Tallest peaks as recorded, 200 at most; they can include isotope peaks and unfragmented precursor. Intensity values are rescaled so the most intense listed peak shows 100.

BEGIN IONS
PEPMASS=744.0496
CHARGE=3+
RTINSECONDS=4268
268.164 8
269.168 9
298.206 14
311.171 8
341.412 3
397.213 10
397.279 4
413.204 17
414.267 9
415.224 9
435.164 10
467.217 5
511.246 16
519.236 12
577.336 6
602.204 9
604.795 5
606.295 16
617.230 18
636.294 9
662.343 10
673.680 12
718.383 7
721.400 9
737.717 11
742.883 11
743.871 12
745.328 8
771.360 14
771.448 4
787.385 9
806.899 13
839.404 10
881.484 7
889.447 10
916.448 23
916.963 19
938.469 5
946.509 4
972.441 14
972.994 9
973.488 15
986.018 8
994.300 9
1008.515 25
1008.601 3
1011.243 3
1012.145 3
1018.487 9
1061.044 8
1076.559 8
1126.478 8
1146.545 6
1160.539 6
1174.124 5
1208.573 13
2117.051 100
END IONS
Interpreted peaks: 414.267 = y4, 577.336 = y5 +Y, 721.400 = y7 +GS, 1208.573 = y11, 604.795 = y11²⁺, 916.448 = y16²⁺, 972.994 = y17²⁺ +L, 1008.515 = y18²⁺ +A, 2117.051 = y19 +T, 268.164 = b3-H2O, 973.488 = y17²⁺ M+1
Best match: ITALAFEYIKDEDGSYPAVK - good
Modifications: none
Formula: C103H156N22O33
Calculated monoisotopic mass: 2229.1205 Da
Mass error: +2.9 ppm
Bonds covered: 8 of 19
Precursor neutral mass: 2229.127 Da
Order taken from the database: A5-I9, K10-D13, G14-S15, P17-K20

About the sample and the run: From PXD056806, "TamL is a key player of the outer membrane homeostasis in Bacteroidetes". Species sampled: Flavobacterium johnsoniae. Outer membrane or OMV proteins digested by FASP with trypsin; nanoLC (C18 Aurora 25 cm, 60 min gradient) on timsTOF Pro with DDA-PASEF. Recorded for this sample: medium: CYE medium. Protease used: trypsin. Run on timsTOF Pro.